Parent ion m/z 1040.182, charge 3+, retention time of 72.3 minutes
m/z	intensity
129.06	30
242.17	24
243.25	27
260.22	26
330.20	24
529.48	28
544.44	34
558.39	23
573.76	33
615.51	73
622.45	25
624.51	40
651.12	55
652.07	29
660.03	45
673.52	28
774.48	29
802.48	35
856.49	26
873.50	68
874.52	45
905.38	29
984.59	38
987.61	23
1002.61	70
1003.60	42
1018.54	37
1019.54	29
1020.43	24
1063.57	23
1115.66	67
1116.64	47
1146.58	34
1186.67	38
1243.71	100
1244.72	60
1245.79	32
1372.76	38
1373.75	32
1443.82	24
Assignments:
y2	260.22
y5	544.44
y6	673.52
y7	802.48
y8	873.50
y9	1002.61
y10	1115.66
y10^2	558.39
y11	1186.67
y12	1243.71
y12^2	622.45
y13	1372.76
y14	1443.82
b2	243.25
b7	905.38
b8	1018.54
b9	1146.58
b9^2	573.76
b10^2	624.51
b11^2	660.03
y1-H2O	129.06
y2-H2O	242.17
y8-NH3	856.49
y9-H2O	984.59
y8 M+1	874.52
y9 M+1	1003.60
b8 M+1	1019.54
y10 M+1	1116.64
y12 M+1	1244.72
y13 M+1	1373.75
Likeliest peptide: LEM[Oxidation]EKEELQTAVEEAEGALEAEEGKVLK (confidence 99%)
Modified residues: oxidation on M3
Calculated mass: 3117.5275 Da
Intensity explained: 78%
Neutral mass: 3117.524 Da
Order not shown by the fragments: L1-E2, M3-E7, V12-E14, G24-V26, L27-K28

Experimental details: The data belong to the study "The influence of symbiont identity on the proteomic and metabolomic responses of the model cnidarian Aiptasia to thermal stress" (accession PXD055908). The sample material stems from Exaiptasia diaphana. Peptides were generated by digestion with trypsin. The measurements used Orbitrap Fusion Lumos as the mass spectrometer and HCD for fragmentation. Low-resolution MS/MS; allow 0.5 m/z on fragment masses.